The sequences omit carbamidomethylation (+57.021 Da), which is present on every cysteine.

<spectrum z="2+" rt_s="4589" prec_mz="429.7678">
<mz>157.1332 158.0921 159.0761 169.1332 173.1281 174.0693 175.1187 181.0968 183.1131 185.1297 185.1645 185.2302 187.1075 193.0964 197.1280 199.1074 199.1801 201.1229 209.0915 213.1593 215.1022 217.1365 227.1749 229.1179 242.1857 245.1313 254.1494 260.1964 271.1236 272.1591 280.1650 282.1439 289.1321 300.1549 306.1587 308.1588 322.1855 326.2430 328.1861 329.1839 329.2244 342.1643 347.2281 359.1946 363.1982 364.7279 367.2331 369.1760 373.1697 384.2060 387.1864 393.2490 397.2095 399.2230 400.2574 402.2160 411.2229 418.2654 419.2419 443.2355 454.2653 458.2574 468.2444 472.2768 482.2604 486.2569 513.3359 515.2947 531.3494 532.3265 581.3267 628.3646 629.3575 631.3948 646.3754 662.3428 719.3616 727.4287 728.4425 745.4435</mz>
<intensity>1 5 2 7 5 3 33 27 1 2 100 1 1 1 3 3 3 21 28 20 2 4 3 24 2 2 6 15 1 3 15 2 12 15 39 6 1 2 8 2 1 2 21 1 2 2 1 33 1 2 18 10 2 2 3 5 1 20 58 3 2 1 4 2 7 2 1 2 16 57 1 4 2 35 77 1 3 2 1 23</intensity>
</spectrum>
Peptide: LVDIASIK, probability 99%
Mods: none
Chemical formula: C39H71N9O12
Calculated mass: 857.5222 Da
Error: -1.4 ppm
Matched intensity: 44%
Cleavages seen: 6 of 7
Taxon: Ruegeria pomeroyi
Precursor neutral mass: 857.521 Da
Labelled peaks: 185.16 a2, 201.12 y4-NH3++, 213.16 b2, 242.19 y2-H2O, 254.15 int. IAS-H2O, 260.20 y2, 272.16 int. IAS, 300.15 int. DIA, 328.19 b3, 347.23 y3, 387.19 int. DIAS, 399.22 int. VDIA, 400.26 y4-H2O, 418.27 y4, 513.34 y5-H2O, 531.35 y5, 581.33 b6-H2O, 628.36 y6-H2O, 646.38 y6, 727.43 y7-H2O, 745.44 y7
Likely also present: EPVLLMR (2+, m/z 429.25): 175.12 y1, 306.16 y2, 419.24 y3, 532.33 y4, 631.39 y5, 728.44 y6

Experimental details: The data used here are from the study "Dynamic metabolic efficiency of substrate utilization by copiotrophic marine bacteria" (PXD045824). The study covers Alteromonas macleodii and Ruegeria pomeroyi DSS-3. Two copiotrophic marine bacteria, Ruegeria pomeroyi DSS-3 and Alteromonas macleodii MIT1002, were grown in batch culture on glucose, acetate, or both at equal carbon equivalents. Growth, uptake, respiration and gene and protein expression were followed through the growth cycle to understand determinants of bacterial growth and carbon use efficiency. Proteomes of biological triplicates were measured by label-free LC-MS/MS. Experimental condition: strain: DSS-3; material: cells; medium: acetate. Enzyme used for proteolysis: trypsin. Source instrument: Orbitrap Fusion.